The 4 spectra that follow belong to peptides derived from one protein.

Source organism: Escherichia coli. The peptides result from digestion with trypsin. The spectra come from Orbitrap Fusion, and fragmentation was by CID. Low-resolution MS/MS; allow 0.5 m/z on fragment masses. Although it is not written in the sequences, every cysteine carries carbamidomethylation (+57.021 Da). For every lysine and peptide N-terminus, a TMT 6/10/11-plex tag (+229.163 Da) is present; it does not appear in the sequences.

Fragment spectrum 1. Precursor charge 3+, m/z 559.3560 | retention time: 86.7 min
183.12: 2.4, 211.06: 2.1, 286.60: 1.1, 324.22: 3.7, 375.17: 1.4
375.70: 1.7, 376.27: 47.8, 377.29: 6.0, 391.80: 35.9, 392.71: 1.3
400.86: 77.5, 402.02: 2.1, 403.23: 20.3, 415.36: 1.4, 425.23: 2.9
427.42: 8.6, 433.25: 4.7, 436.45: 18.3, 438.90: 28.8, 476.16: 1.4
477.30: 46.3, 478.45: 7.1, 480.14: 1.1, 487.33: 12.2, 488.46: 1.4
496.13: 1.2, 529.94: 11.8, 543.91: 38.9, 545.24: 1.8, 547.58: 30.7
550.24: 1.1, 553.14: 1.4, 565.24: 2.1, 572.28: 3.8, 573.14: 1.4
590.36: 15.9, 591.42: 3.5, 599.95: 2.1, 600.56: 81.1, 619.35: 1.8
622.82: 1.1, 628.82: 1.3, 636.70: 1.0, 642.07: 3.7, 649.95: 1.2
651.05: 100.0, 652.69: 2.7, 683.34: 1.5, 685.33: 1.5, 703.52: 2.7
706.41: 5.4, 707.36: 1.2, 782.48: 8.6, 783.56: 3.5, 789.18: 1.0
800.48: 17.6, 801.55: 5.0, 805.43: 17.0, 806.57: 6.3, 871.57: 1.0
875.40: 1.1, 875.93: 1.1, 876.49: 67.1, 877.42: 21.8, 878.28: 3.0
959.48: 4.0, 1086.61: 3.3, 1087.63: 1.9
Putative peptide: AYELVAPILTK
ID confidence: 99%
Labelled peaks:
* 376.27 = y(1)
* 377.29 = y(1) 13C
* 391.80 = y(5)-H2O^2
* 400.86 = y(5)^2
* 403.23 = b(5)^2
* 427.42 = y(6)-H2O^2
* 436.45 = y(6)^2
* 438.90 = b(6)^2
* 477.30 = y(2)
* 487.33 = b(7)^2
* 543.91 = b(8)^2
* 565.24 = a(3)
* 590.36 = y(3)
* 600.56 = b(9)^2
* 642.07 = b(10)-H2O^2
* 651.05 = b(10)^2
* 703.52 = y(4)
* 706.41 = b(4)
* 707.36 = b(4) 13C
* 782.48 = y(5)-H2O
* 783.56 = y(5)-H2O 13C
* 800.48 = y(5)
* 801.55 = y(5) 13C
* 805.43 = b(5)
* 806.57 = b(5) 13C
* 871.57 = y(6)
* 876.49 = b(6)
* 877.42 = b(6) 13C
* 1086.61 = b(8)
* 1087.63 = b(8) 13C

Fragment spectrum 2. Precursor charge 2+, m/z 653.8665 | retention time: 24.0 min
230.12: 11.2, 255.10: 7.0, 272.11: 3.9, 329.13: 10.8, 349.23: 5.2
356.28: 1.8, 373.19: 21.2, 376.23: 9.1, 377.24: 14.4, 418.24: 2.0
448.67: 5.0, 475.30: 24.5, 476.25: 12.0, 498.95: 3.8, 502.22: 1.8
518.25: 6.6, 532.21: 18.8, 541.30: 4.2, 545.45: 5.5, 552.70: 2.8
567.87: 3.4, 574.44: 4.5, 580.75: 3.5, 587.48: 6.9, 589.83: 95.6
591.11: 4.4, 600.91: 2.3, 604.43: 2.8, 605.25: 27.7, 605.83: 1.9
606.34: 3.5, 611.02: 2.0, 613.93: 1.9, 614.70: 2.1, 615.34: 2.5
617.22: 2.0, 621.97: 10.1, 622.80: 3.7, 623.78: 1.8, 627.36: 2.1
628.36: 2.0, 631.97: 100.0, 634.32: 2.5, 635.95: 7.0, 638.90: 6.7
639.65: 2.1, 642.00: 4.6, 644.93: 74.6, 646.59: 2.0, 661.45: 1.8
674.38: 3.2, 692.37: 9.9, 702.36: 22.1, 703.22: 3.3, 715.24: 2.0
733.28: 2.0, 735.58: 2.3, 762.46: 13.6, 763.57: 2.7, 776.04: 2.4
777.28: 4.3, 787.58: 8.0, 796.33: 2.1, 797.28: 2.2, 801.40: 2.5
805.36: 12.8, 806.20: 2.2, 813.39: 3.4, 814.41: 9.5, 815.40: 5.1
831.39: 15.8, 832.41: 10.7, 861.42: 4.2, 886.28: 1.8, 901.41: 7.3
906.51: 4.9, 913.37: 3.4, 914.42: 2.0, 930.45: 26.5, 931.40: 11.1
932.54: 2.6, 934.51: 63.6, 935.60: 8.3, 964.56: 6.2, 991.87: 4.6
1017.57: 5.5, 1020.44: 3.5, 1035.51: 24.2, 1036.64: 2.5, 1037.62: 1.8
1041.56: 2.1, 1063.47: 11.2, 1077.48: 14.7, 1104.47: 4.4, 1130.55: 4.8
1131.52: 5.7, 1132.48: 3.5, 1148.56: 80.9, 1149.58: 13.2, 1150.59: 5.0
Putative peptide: FVESLETPR
ID confidence: 99%
Labelled peaks:
* 255.10 = y(2)-NH3
* 272.11 = y(2)
* 349.23 = a(1)
* 373.19 = y(3)
* 377.24 = b(1)
* 476.25 = b(2)
* 605.25 = b(3)
* 615.34 = y(5)
* 644.93 = parent-H2O^2
* 674.38 = b(4)-H2O
* 692.37 = b(4)
* 702.36 = y(6)
* 703.22 = y(6) 13C
* 805.36 = b(5)
* 806.20 = b(5) 13C
* 813.39 = y(7)-H2O
* 814.41 = y(7)-NH3
* 815.40 = y(7)-NH3 13C
* 831.39 = y(7)
* 832.41 = y(7) 13C
* 906.51 = a(6)
* 930.45 = y(8)
* 931.40 = y(8) 13C
* 934.51 = b(6)
* 935.60 = b(6) 13C
* 1017.57 = b(7)-H2O
* 1035.51 = b(7)
* 1036.64 = b(7) 13C

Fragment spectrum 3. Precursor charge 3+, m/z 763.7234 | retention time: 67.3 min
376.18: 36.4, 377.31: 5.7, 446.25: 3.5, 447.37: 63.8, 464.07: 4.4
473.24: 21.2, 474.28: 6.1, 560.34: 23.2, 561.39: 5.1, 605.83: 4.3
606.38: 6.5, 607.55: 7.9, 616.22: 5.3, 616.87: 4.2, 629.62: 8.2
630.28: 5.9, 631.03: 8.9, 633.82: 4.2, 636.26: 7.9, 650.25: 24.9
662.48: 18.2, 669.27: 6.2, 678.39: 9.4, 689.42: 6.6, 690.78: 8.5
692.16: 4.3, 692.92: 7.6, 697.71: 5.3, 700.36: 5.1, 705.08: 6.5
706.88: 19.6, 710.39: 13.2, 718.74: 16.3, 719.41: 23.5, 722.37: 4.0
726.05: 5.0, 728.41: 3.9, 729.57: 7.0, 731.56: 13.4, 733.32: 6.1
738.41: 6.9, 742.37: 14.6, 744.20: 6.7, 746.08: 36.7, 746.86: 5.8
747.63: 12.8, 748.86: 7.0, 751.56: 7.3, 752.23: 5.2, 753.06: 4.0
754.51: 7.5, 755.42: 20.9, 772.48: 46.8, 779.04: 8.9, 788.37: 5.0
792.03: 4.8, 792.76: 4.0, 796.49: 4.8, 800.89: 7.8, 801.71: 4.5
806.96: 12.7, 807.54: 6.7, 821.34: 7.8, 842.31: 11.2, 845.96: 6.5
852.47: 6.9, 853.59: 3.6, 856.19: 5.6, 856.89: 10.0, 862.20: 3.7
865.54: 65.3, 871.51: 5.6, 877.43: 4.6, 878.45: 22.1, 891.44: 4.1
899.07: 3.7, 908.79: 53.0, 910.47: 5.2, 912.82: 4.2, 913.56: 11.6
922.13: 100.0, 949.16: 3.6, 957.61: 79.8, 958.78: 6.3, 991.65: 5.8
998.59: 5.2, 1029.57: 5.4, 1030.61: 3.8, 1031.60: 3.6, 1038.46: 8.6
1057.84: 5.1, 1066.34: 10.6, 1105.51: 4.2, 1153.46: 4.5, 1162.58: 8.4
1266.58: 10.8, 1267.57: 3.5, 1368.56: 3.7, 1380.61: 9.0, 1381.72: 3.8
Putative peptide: SEEYNWDLNYGEIAK
ID confidence: 99%
Labelled peaks:
* 376.18 = y(1)
* 377.31 = y(1) 13C
* 446.25 = b(2)
* 447.37 = y(2)
* 560.34 = y(3)
* 561.39 = y(3) 13C
* 689.42 = y(4)
* 690.78 = b(9)^2
* 710.39 = y(10)-H2O^2 or a(4)
* 719.41 = y(10)^2
* 728.41 = y(5)-H2O
* 738.41 = b(4)
* 772.48 = b(10)^2
* 852.47 = b(5)
* 853.59 = b(5) 13C
* 865.54 = b(12)^2
* 891.44 = y(6)-H2O
* 922.13 = b(13)^2
* 957.61 = b(14)^2
* 1038.46 = b(6)
* 1153.46 = b(7)
* 1266.58 = b(8)
* 1267.57 = b(8) 13C
* 1380.61 = b(9)
* 1381.72 = b(9) 13C

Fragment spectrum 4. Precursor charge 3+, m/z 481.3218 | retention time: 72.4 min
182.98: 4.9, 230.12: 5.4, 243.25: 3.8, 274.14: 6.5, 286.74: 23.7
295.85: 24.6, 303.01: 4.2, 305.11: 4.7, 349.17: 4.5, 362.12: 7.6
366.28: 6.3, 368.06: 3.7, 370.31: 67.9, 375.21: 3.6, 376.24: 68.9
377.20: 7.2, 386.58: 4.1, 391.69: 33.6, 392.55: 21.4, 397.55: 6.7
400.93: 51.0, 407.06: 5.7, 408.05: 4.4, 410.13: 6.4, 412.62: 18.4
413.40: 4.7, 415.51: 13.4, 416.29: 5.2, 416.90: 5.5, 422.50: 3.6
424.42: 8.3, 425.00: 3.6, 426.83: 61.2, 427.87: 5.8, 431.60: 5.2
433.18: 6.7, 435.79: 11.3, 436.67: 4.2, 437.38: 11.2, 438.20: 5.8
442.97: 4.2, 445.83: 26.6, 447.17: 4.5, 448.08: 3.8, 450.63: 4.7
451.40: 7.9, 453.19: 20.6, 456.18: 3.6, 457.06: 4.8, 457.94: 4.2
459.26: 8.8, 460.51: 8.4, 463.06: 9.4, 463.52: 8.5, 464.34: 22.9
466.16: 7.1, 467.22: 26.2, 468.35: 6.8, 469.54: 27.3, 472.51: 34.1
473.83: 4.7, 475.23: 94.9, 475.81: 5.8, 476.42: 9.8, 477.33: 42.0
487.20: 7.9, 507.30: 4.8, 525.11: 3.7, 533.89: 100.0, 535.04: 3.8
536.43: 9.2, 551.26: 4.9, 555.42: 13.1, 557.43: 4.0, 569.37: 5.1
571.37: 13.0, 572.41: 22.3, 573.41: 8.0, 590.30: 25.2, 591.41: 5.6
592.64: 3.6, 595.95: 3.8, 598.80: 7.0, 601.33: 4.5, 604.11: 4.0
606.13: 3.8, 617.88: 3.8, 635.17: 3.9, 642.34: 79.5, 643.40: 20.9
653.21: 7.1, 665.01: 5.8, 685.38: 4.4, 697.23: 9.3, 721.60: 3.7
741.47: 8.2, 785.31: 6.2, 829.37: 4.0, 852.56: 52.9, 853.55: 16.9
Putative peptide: ELVAPILTK
ID confidence: 99%
Labelled peaks:
* 295.85 = y(3)^2
* 370.31 = b(5)^2
* 376.24 = y(1)
* 377.20 = y(1) 13C
* 400.93 = y(5)^2
* 426.83 = b(6)^2
* 459.26 = y(2)-H2O
* 475.23 = parent-H2O^3
* 477.33 = y(2)
* 533.89 = b(8)^2
* 571.37 = b(3)
* 572.41 = y(3)-H2O
* 590.30 = y(3)
* 591.41 = y(3) 13C
* 642.34 = b(4)
* 643.40 = b(4) 13C
* 852.56 = b(6)
* 853.55 = b(6) 13C

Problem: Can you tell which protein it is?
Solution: 6-phosphogluconate dehydrogenase, decarboxylating (gnd, P00350).

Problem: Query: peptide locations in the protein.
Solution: FVESLETPR (60-68), AYELVAPILTK (148-158), ELVAPILTK (150-158), SEEYNWDLNYGEIAK (344-358).

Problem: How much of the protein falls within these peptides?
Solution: Sequence coverage: 35/468 residues, 7%.